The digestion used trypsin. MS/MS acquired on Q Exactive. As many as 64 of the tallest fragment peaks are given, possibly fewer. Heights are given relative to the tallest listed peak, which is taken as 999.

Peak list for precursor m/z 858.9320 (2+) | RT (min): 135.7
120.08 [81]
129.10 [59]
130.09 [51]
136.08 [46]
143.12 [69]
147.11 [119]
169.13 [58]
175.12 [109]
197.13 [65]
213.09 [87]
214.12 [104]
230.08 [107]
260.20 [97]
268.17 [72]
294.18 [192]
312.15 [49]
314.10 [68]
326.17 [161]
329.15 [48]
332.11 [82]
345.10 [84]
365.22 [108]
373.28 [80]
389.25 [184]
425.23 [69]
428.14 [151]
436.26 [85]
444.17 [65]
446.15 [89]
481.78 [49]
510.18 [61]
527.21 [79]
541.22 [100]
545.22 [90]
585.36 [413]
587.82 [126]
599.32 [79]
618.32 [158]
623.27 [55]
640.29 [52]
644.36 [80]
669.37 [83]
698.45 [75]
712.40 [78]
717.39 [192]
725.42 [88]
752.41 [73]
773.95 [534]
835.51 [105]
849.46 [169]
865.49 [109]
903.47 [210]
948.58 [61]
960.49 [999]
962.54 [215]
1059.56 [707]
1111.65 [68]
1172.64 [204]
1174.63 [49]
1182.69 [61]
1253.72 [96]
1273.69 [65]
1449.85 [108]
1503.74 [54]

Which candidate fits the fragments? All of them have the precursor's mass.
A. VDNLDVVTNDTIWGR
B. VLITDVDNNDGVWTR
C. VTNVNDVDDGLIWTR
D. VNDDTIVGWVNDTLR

VNDDTIVGWVNDTLR, candidate D. Matched b and y ions by option: 2 for A, 1 for B, 1 for C and 14 for D.

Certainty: firm, 99%
Identified fragments: 175.12 is y1, 214.12 is b2, 314.10 is DDT-H2O internal, 329.15 is b3, 332.11 is DDT internal, 345.10 is NDD internal, 389.25 is y3, 444.17 is b4, 446.15 is NDDT internal, 527.21 is b5-H2O, 545.22 is b5, 618.32 is y5, 640.29 is b6-H2O, 717.39 is y6, 903.47 is y7, 960.49 is y8, 1059.56 is y9, 1172.64 is y10, 1273.69 is y11, 1503.74 is y13
Likely also present: GLPPVAAYLHIPDIIK, 2+, precursor 859.01. Ions: 147.11 is y1, 260.20 is y2, 268.17 is b3, 365.22 is b4, 373.28 is y3, 585.36 is y5, 698.45 is y6, 835.51 is y7, 948.58 is y8, 1111.65 is y9, 1182.69 is y10, 1253.72 is y11, 1449.85 is y13